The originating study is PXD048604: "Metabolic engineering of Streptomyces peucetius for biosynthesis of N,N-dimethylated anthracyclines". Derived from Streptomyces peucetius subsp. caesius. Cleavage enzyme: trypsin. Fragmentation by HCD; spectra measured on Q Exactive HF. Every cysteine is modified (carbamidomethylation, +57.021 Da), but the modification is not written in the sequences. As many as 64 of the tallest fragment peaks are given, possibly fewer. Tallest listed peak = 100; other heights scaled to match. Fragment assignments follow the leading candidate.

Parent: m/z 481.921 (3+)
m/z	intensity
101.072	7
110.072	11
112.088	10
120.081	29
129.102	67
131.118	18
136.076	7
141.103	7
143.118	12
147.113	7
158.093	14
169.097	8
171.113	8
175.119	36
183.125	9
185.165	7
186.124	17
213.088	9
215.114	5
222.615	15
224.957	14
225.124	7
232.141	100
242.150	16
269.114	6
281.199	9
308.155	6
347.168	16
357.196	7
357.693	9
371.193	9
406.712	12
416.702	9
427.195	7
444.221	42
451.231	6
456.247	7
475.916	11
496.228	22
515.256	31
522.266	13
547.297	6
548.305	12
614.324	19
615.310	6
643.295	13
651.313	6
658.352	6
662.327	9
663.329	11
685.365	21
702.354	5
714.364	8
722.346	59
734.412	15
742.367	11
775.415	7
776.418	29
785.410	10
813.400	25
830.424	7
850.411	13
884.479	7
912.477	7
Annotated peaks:
  175.12 y1
  232.14 y2
  347.17 y3
  444.22 y4
  222.62 y4++
  515.26 y5
  614.32 y6
  685.37 y7
  658.35 y13++
  830.42 b8
  427.20 y4-NH3
  496.23 b5-NH3
  643.30 b6-NH3
  742.37 b7-NH3
  371.19 b7-H2O++
  813.40 b8-NH3
  406.71 b8-H2O++
  912.48 b9-NH3
  456.25 b9-H2O++
  101.07 a1
  158.09 a2
  215.11 a3
  475.92 precursor-H2O+++
  141.10 AP-CO internal
  143.12 VA-CO internal
  169.10 AP internal
  171.11 VA internal
  213.09 PD internal
  112.09 imm(R-NH3)
  120.08 imm(F)
Match: QGGNRFVAVAPDGR, probability 99%
Modifications: none
Molecular formula: C61H98N22O19
Calculated monoisotopic mass: 1442.7379 Da
Share of listed intensity explained: 54%
Backbone bonds with an ion: 8 of 13
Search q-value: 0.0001
Neutral mass: 1442.741 Da
Order not shown by the fragments: G2-V7
Another precursor seems to contribute: IQAEAFER (2+), giving b2 242.15, y3 451.23, y4 522.27, y5 651.31, y6 722.35, y7 850.41